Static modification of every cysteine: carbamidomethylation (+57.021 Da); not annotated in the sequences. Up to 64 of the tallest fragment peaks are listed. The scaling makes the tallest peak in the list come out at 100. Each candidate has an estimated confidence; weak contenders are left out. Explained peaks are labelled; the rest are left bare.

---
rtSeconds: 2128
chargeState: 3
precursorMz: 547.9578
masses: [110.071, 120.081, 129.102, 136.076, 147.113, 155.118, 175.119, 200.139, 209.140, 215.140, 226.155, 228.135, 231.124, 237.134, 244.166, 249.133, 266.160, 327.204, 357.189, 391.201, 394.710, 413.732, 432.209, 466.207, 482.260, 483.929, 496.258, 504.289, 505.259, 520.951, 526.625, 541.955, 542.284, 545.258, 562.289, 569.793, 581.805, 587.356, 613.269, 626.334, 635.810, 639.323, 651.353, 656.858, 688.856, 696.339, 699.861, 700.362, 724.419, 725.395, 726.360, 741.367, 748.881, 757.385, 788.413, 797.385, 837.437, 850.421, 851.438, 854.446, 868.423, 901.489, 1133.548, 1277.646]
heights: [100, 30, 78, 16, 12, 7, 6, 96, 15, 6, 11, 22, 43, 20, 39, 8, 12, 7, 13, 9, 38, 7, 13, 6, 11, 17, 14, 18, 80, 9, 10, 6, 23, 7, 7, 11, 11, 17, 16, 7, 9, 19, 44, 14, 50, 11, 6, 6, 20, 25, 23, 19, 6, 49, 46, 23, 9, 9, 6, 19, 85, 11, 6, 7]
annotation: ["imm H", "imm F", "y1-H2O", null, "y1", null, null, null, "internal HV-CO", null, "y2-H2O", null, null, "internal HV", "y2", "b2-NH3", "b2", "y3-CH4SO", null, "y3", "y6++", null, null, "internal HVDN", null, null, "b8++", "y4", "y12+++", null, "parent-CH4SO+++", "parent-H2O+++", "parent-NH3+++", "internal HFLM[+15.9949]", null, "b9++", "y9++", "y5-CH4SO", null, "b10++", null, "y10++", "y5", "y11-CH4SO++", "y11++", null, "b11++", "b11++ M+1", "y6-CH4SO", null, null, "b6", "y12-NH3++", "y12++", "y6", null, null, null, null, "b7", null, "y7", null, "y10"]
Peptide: KHVDNFLHFLM[+15.9949]PK (confident)
Modified residues: oxidation on M11
Share of listed intensity explained: 65%
Backbone bonds with an ion: 11 of 12
Neutral mass: 1640.852 Da

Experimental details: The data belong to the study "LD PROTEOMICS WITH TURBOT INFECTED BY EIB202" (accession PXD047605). Species of origin: Scophthalmus maximus. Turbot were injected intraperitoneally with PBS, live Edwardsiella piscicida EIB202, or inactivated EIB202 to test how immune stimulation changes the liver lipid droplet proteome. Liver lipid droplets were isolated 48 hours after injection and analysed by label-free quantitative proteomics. Conditions of this sample: material: liver lipid droplets; time: 48 hours post-injection; treatment: PBS injection (control). The protease here was trypsin. Tandem mass spectra were obtained on Q Exactive HF by means of HCD fragmentation.